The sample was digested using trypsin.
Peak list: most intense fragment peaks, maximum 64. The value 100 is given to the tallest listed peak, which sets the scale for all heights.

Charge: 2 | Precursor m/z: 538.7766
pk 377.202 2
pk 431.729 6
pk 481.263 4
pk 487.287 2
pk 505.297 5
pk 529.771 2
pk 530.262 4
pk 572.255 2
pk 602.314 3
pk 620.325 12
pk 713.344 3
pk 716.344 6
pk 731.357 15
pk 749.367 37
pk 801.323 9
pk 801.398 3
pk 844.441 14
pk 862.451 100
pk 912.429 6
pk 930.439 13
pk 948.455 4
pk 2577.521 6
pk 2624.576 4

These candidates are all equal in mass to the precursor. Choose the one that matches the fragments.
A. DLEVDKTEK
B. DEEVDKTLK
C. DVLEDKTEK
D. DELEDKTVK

DVLEDKTEK (C). Count the b and y ions that match: 7 for A, 2 for B, 10 for C and 2 for D.

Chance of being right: 0.99
Ion assignments: 377.202 y3 | 431.729 y7^2+ | 481.263 y8^2+ | 487.287 y4-18 | 505.297 y4 | 529.771 precursor-18^2+ | 530.262 precursor-17^2+ | 572.255 b5 | 602.314 y5-18 | 620.325 y5 | 731.357 y6-18 | 749.367 y6 | 801.398 b7 | 844.441 y7-18 | 862.451 y7 | 912.429 b8-18 | 930.439 b8